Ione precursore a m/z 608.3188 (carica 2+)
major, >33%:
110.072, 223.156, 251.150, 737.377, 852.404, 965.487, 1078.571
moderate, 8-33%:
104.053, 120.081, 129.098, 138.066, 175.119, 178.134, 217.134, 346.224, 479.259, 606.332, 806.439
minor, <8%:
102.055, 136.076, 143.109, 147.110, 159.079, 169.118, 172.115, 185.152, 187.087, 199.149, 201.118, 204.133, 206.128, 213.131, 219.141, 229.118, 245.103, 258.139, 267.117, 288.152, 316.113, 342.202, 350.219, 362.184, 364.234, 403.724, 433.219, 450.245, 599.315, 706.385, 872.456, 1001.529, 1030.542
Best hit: HLIDMGVAGFR (99%)
Mods: none
Chemical formula: C54H86N16O14S
Monoisotopic mass: 1214.6230 Da
Precursor error: +0.0 ppm
Intensity explained: 78%
Bonds covered: 7 of 10
Observed mass: 1214.623 Da
Specificity: one end was not made by the enzyme
Residues whose order the peaks leave open: G6-V7, A8-F10
Peak annotations: immonium H 110.072, y9 965.487, a2 223.156, b2 251.150, y7 737.377, y10 1078.571, y8 852.404, b3-18 346.224, y6 606.332, immonium F 120.081, y1 175.119, b4 479.259, immonium M 104.053, precursor-18^2+ 599.315, b3 364.234, y4-17 433.219, y4 450.245, ID internal 229.118, y3-17 362.184, LID internal 342.202

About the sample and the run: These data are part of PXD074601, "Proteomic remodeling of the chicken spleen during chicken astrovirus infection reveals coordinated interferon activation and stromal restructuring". The sample was prepared from Gallus gallus. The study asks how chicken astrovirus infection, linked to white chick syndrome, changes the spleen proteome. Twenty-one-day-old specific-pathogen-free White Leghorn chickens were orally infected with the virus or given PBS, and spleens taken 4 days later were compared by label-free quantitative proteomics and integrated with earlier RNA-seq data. Conditions of this sample: strain: specific-pathogen-free White Leghorn; material: spleen; time: 4 days post-infection. Enzyme: trypsin. The peptides were measured on Q Exactive.